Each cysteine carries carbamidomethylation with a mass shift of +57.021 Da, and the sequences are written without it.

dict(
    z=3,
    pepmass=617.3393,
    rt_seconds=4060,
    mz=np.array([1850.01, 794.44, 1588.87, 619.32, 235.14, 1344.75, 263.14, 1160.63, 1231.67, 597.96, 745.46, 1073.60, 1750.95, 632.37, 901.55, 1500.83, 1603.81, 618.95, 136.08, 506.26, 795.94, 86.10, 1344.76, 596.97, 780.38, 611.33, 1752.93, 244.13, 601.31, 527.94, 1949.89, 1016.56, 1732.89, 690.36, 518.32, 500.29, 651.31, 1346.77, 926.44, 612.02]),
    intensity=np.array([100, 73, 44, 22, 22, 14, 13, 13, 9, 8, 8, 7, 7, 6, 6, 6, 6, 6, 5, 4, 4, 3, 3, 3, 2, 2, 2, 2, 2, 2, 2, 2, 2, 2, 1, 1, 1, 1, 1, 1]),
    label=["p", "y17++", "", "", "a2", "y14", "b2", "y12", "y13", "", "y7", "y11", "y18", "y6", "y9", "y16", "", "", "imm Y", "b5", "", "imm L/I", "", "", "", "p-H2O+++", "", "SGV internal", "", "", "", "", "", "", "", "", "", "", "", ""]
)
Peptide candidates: {"VYSGVLASGDGVINSVKGK": "99%"}
Formula: C81H136N22O27; Calculated mass: 1848.9945 Da; Explained intensity: 72%; Backbone bonds with an ion: 10 of 18; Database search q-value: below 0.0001; Protein's organism: Pseudomonas fluorescens; Precursor neutral mass: 1848.996 Da; Stretches of unproven order: G4-V5, G9-D10, G11-V12, N14-K19

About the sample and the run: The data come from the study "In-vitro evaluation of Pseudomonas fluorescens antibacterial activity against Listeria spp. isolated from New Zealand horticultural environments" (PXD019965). Taxonomy: Pseudomonas fluorescens. The sample: material: cells; medium: BHI broth; time: 24 h growth; extract: whole-cell lysate, tryptic digest. enzyme=trypsin. Data acquired on TripleTOF 6600.